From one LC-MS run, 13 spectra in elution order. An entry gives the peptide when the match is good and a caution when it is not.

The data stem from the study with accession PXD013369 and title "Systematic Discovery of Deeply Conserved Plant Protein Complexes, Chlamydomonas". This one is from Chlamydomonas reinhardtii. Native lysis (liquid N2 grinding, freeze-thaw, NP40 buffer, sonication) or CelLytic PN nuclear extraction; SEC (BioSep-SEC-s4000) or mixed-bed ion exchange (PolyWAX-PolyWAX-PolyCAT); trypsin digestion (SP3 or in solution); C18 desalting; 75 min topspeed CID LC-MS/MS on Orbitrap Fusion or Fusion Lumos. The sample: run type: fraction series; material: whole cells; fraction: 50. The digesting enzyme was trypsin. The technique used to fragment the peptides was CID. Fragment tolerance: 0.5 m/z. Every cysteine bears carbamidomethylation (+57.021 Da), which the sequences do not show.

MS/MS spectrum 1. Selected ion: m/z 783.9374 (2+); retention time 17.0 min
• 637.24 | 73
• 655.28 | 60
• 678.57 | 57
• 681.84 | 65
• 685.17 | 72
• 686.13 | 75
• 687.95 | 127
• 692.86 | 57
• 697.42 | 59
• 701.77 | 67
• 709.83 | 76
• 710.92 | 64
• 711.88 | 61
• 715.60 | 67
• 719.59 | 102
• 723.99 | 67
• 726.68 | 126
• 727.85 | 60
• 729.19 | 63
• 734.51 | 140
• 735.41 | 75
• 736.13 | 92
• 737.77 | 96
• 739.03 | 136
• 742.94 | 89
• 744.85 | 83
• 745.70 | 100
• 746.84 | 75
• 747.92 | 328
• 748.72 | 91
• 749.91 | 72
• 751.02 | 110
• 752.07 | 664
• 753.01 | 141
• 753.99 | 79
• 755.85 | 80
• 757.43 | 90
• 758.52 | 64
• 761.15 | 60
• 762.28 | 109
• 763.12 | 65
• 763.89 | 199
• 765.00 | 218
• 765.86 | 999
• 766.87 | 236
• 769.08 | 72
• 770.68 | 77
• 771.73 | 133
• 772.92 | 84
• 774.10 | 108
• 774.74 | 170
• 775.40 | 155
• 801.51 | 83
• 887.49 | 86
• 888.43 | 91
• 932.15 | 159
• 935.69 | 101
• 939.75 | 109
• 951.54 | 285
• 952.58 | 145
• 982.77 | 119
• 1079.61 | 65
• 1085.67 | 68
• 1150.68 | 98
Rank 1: GM[Oxidation]VIAKPGTITPHTK
Assignment confidence: 0.99
Mass error: +0.2 ppm
Matched intensity: 8%
Organism: Chlamydomonas reinhardtii
Measured neutral mass: 1565.860 Da
Peak identities:
mz,ion
951.54,y9
1079.61,y10
1150.68,y11
1085.67,b11
952.58,y9 iso1

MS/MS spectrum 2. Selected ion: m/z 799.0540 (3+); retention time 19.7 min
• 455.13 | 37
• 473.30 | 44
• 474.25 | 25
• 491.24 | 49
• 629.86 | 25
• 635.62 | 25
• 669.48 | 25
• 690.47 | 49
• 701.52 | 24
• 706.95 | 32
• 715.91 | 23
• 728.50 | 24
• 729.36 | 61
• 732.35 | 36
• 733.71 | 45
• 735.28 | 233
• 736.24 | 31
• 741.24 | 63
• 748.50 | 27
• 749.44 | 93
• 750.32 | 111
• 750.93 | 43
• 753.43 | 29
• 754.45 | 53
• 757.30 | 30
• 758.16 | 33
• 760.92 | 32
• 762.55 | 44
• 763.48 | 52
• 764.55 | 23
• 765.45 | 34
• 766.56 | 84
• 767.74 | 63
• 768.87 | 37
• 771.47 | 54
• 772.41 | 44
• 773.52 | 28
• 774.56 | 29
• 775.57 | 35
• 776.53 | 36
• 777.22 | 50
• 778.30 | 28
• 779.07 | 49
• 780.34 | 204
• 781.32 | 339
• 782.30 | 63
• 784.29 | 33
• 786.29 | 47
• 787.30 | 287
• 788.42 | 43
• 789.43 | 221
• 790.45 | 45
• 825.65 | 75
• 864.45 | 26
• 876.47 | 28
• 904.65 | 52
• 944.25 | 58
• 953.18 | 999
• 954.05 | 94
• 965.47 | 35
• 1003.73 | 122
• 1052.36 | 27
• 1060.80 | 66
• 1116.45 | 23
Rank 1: SSTNTPGTGGRPMSVTGTQTASATK
Assignment confidence: 0.90
Mass error: -1.8 ppm
Matched intensity: 36%
Organism: Chlamydomonas reinhardtii
Measured neutral mass: 2394.140 Da
Peak identities:
mz,ion
864.45,y9
965.47,y10
953.18,y20++
1003.73,y21++
491.24,b5
766.56,b16++
789.43,y8-H2O
735.28,y23-H2O+++

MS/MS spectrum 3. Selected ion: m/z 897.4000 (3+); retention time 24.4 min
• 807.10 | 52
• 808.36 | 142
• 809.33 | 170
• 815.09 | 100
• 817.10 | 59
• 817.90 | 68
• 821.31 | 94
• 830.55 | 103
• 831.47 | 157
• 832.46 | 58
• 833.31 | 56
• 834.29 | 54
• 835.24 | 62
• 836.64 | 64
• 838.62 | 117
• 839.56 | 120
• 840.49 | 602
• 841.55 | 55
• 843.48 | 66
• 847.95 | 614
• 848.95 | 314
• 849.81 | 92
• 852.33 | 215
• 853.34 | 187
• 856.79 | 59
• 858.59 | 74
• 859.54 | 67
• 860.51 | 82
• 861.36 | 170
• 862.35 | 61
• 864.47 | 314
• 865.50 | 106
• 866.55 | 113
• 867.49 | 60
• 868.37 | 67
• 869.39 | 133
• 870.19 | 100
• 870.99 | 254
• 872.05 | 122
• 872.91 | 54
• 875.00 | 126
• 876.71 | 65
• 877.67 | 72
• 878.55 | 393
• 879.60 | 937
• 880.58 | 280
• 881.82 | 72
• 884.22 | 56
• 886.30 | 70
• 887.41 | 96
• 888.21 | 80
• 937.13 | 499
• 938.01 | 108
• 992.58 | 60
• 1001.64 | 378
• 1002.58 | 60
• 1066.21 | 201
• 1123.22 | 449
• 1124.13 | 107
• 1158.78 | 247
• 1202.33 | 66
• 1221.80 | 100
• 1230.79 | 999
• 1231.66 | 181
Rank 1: VMGSANEEPAEEETDGSDQVQRPSK
Assignment confidence: 0.90
Mass error: +0.3 ppm
Matched intensity: 28%
Organism: Chlamydomonas reinhardtii
Measured neutral mass: 2689.178 Da
Peak identities:
mz,ion
937.13,y17++
1001.64,y18++
1066.21,y19++
1123.22,y20++
1158.78,y21++
1230.79,y23++
864.47,y24+++

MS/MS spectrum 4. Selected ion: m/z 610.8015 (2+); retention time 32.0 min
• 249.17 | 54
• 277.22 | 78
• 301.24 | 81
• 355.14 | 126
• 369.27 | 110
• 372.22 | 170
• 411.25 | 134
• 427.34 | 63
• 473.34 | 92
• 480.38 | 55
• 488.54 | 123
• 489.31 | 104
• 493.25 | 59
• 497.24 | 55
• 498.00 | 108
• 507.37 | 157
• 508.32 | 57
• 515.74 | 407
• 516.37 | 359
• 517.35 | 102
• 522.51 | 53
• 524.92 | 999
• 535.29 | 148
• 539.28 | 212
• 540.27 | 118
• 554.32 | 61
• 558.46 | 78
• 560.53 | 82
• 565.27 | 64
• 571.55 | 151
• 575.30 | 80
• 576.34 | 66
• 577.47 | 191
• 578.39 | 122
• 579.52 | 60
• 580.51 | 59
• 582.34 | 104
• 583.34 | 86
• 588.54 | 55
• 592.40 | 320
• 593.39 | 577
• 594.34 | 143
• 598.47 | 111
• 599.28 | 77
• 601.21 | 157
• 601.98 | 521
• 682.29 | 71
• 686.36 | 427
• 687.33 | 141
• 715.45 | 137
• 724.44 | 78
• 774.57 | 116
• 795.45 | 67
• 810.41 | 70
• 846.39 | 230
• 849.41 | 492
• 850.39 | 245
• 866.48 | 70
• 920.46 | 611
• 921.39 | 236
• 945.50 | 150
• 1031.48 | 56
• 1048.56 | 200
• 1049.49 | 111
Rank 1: TAQAYFQTYK
Assignment confidence: 0.99
Mass error: +0.9 ppm
Matched intensity: 48%
Organism: Chlamydomonas reinhardtii
Measured neutral mass: 1219.588 Da
Peak identities:
mz,ion
411.25,y3
539.28,y4
686.36,y5
849.41,y6
920.46,y7
1048.56,y8
524.92,y8++
560.53,y9++
301.24,b3
372.22,b4
535.29,b5
682.29,b6
810.41,b7
1031.48,y8-NH3
355.14,b4-NH3
601.98,prec-H2O++
687.33,y5 iso1
850.39,y6 iso1
921.39,y7 iso1
1049.49,y8 iso1

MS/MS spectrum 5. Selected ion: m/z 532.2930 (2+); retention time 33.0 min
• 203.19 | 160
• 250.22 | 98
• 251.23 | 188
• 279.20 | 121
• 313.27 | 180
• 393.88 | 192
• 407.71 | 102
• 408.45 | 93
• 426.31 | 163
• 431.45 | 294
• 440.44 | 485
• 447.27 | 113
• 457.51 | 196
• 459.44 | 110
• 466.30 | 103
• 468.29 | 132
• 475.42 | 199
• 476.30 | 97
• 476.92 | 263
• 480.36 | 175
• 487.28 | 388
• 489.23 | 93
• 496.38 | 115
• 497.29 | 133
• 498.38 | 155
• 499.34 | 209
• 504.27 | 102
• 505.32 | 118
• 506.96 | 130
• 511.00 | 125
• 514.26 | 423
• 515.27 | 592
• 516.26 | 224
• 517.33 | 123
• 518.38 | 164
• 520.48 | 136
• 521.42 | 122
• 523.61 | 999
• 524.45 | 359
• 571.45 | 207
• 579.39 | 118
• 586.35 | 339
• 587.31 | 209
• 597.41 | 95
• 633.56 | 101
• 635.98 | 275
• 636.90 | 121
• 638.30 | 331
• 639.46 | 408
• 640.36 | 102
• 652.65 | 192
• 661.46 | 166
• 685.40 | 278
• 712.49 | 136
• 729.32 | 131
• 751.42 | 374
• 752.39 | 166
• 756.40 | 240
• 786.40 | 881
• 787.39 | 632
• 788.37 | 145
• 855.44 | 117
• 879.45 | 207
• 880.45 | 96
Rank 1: ALQLYDAAAK
Assignment confidence: 0.99
Mass error: +0.5 ppm
Matched intensity: 22%
Organism: Chlamydomonas reinhardtii
Measured neutral mass: 1062.571 Da
Peak identities:
mz,ion
475.42,y5
638.30,y6
751.42,y7
879.45,y8
440.44,y8++
313.27,b3
426.31,b4
523.61,prec-H2O++
752.39,y7 iso1
880.45,y8 iso1

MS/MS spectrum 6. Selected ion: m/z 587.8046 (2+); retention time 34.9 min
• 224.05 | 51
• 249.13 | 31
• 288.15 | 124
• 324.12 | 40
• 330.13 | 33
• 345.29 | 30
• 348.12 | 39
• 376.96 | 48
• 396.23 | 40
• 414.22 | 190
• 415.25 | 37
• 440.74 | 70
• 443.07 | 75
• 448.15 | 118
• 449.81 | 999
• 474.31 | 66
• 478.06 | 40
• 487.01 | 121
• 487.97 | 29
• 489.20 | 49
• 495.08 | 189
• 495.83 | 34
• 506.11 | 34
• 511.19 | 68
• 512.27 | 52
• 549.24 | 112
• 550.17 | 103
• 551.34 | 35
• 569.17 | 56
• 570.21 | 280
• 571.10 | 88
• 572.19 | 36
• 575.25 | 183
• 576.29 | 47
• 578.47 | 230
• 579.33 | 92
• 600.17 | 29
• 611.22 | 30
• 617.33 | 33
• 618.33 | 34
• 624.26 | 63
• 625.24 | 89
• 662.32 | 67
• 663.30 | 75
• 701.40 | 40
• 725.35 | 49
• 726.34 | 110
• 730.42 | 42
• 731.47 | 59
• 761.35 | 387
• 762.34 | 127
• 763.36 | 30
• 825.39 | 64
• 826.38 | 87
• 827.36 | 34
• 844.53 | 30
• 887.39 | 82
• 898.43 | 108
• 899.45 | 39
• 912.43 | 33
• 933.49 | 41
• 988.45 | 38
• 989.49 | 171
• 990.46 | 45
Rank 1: YLHWTGELR
Assignment confidence: 0.99
Mass error: +1.3 ppm
Matched intensity: 43%
Organism: Chlamydomonas reinhardtii
Measured neutral mass: 1173.595 Da
Peak identities:
mz,ion
288.15,y2
474.31,y4
575.25,y5
761.35,y6
898.43,y7
449.81,y7++
414.22,b3
600.17,b4
701.40,b5
887.39,b7
396.23,b3-H2O
249.13,a2
415.25,b3 iso1
576.29,y5 iso1
762.34,y6 iso1
899.45,y7 iso1

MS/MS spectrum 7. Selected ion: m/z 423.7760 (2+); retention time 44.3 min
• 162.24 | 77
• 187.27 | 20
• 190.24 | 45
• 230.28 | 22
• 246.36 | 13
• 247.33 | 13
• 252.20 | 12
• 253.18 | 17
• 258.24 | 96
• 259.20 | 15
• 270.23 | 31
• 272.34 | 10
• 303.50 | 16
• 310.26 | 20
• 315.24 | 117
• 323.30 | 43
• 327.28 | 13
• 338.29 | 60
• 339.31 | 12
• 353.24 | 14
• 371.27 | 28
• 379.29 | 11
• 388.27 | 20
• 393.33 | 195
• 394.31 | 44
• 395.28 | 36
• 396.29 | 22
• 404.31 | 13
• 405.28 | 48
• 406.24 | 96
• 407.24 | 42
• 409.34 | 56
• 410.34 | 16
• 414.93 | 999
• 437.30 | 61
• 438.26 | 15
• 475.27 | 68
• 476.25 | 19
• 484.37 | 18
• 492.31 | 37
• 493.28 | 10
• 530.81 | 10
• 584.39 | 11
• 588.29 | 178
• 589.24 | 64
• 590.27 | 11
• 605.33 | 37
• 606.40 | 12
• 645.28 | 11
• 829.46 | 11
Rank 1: QLLVFVK
Assignment confidence: 0.95
Mass error: -0.0 ppm
Matched intensity: 63%
Organism: Chlamydomonas reinhardtii
Measured neutral mass: 845.537 Da
Peak identities:
mz,ion
393.33,y3
492.31,y4
605.33,y5
475.27,y4-NH3
588.29,y5-NH3
338.29,b3-NH3
437.30,b4-NH3
414.93,prec-H2O++
394.31,y3 iso1
438.26,b4-NH3 iso1
476.25,y4-NH3 iso1
493.28,y4 iso1
589.24,y5-NH3 iso1
606.40,y5 iso1

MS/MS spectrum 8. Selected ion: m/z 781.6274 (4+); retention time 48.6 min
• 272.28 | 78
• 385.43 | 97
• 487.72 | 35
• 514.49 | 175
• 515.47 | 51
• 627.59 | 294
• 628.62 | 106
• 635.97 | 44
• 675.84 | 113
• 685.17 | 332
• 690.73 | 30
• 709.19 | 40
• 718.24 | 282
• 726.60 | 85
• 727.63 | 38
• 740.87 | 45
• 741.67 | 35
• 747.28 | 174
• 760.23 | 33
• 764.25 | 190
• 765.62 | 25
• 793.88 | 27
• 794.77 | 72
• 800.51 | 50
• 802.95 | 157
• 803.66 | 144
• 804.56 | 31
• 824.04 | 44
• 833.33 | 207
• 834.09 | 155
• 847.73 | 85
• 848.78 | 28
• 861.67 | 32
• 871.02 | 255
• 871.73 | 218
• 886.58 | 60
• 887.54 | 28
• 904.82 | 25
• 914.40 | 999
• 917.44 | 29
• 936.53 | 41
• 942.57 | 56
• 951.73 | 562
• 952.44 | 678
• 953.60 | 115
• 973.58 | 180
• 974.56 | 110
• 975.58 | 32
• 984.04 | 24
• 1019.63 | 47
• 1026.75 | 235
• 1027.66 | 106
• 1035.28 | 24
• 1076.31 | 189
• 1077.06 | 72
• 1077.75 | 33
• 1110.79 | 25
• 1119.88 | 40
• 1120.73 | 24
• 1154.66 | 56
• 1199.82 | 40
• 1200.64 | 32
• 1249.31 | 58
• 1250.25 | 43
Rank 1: GTASHPWHDLHPGNDAPNFVSCVIEIPR
Assignment confidence: 0.90
Mass error: +0.8 ppm
Matched intensity: 49%
Organism: Chlamydomonas reinhardtii
Measured neutral mass: 3122.480 Da
Peak identities:
mz,ion
272.28,y2
385.43,y3
514.49,y4
627.59,y5
726.60,y6
886.58,y7
973.58,y8
847.73,b16++
952.44,b18++
1026.75,b19++
1076.31,b20++
1119.88,b21++
1199.82,b22++
1249.31,b23++
833.33,b23+++
871.02,b24+++
951.73,b26+++
802.95,b15-H2O++
515.47,y4 iso1
628.62,y5 iso1
727.63,y6 iso1
887.54,y7 iso1
974.56,y8 iso1

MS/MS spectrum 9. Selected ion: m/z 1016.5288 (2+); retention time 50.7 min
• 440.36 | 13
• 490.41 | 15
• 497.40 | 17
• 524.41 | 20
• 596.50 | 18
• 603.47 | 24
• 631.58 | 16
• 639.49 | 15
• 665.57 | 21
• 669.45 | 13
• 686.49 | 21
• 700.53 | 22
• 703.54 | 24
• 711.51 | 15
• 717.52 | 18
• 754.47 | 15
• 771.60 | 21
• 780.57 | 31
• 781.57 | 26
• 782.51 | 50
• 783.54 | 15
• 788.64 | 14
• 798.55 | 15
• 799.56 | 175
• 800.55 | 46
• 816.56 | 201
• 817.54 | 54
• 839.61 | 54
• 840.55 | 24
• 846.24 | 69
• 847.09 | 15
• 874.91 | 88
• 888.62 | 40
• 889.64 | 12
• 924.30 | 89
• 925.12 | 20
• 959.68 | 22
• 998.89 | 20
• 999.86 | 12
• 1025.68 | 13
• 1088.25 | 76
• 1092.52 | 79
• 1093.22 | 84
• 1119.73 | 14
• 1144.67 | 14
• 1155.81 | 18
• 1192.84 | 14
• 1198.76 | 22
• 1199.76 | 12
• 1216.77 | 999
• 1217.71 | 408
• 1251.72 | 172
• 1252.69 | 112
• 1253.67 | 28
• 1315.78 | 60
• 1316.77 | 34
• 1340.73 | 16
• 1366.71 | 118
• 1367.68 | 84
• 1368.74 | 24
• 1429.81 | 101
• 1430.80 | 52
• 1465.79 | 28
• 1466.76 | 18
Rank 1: IFDNINVPCAGTVQSGVLK
Assignment confidence: 0.90
Mass error: -1.4 ppm
Matched intensity: 57%
Organism: Chlamydomonas reinhardtii
Measured neutral mass: 2031.043 Da
Peak identities:
mz,ion
888.62,y9
959.68,y10
1216.77,y12
1315.78,y13
1429.81,y14
603.47,b5
816.56,b7
1144.67,b10
1198.76,y12-H2O
700.53,b6-NH3
799.56,b7-NH3
800.55,b7-NH3 iso1
817.54,b7 iso1
889.64,y9 iso1
1217.71,y12 iso1
1316.77,y13 iso1
1430.80,y14 iso1

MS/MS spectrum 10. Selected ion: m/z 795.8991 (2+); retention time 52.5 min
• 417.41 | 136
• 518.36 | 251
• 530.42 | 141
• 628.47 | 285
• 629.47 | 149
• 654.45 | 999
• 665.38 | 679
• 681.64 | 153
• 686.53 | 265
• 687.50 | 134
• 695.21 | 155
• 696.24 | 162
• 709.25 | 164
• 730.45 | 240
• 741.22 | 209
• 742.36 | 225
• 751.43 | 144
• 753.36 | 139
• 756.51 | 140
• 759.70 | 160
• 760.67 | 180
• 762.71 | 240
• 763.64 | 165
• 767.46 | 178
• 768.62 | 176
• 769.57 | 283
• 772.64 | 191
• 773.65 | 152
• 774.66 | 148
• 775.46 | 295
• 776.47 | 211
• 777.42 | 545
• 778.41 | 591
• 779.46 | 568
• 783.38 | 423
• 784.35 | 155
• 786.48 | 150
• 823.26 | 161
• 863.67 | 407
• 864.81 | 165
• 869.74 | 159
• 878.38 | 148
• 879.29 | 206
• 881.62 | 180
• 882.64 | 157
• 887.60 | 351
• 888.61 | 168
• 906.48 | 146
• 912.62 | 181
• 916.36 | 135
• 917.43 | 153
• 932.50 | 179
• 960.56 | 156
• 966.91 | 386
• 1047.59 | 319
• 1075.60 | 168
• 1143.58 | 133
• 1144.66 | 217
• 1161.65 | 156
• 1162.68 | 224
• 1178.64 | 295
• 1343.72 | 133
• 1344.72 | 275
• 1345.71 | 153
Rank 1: VEALMDCELLLER
Assignment confidence: 0.90
Mass error: +2.7 ppm
Matched intensity: 8%
Organism: Chlamydomonas reinhardtii
Measured neutral mass: 1589.784 Da
Peak identities:
mz,ion
417.41,y3
530.42,y4
772.64,y6
932.50,y7
1047.59,y8
1178.64,y9

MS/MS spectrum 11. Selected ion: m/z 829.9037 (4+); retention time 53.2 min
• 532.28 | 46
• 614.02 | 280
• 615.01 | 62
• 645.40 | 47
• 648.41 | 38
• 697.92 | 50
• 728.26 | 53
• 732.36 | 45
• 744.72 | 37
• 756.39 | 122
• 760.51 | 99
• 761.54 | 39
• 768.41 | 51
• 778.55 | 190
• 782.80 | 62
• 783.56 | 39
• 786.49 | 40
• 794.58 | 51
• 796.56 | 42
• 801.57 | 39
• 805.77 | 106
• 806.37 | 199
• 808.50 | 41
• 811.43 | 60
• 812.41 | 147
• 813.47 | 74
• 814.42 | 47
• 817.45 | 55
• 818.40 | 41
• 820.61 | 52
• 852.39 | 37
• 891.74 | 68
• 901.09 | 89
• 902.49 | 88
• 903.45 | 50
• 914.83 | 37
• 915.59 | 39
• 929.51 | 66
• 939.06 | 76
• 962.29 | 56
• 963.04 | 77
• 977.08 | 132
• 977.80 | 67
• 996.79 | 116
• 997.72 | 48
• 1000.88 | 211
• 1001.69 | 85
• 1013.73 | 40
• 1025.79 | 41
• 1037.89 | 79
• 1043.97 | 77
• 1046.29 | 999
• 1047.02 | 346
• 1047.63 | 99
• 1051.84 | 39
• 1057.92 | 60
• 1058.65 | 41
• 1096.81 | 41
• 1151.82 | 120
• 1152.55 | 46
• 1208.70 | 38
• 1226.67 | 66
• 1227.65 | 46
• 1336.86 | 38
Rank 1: FRDTPFYISGESYAGHYVPNLAADIVDGNK
Assignment confidence: 0.99
Mass error: +0.6 ppm
Matched intensity: 41%
Organism: Chlamydomonas reinhardtii
Measured neutral mass: 3315.586 Da
Peak identities:
mz,ion
532.28,y5
645.40,y6
760.51,y7
902.49,y9
1226.67,y12
614.02,y12++
901.09,y25+++
996.79,b17++
1046.29,b18++
1151.82,b20++
805.77,b21+++
1000.88,b27+++
761.54,y7 iso1
903.45,y9 iso1
1227.65,y12 iso1

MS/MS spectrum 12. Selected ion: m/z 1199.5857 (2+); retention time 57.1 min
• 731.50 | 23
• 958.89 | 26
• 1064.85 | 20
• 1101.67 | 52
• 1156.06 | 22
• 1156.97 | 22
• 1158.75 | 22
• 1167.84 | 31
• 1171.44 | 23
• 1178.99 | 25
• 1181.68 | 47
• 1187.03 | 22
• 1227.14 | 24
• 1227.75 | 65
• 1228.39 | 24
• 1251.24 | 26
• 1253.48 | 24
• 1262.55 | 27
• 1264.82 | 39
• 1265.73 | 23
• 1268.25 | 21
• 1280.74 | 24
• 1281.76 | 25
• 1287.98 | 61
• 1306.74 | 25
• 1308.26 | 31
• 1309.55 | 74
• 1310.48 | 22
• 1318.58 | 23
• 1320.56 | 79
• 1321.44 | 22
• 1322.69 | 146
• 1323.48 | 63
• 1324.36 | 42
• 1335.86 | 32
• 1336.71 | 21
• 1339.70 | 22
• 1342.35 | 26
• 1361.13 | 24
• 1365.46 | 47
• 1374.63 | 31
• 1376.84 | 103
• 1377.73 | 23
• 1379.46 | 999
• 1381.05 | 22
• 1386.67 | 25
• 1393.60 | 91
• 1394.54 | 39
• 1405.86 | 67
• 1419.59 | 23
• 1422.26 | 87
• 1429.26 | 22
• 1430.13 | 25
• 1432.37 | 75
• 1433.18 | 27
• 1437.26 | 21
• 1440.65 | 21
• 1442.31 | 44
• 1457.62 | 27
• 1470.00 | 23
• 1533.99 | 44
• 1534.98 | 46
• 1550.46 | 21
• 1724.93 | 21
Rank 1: LLDM[Oxidation]GQCNDAYSALVVATELAK
Assignment confidence: 0.60
Measured neutral mass: 2397.157 Da
Peak identities:
mz,ion
731.50,y7
1101.67,y11
1264.82,y12
1335.86,y13
1724.93,y16
1265.73,y12 iso1
1336.71,y13 iso1

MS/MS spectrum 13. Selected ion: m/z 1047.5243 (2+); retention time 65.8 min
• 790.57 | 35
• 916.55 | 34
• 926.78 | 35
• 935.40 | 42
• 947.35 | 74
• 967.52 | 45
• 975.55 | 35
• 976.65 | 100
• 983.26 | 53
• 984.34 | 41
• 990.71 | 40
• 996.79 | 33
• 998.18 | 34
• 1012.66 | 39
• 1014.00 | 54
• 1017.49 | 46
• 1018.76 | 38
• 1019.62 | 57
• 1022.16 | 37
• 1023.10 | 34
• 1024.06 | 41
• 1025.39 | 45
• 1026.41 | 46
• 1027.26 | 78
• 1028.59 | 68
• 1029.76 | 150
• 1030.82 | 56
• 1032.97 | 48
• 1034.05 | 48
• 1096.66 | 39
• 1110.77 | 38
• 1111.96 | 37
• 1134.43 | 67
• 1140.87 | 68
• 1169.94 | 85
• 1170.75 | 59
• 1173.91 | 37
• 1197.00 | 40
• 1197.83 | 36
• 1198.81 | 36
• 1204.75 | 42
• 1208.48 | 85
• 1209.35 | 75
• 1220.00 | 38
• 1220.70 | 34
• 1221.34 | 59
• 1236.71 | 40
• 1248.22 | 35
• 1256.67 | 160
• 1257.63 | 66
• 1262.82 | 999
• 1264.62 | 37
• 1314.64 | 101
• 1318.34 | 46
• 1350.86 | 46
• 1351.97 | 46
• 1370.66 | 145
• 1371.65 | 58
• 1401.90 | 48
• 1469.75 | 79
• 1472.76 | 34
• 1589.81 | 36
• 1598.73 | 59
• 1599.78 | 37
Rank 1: LGVLLEVNCETDFVAASEK
Assignment confidence: 0.90
Mass error: -0.5 ppm
Matched intensity: 17%
Measured neutral mass: 2093.034 Da
Peak identities:
mz,ion
967.52,y9
1096.66,y10
1256.67,y11
1370.66,y12
1469.75,y13
1598.73,y14
1589.81,b14
1472.76,b13-H2O
1257.63,y11 iso1
1371.65,y12 iso1
1599.78,y14 iso1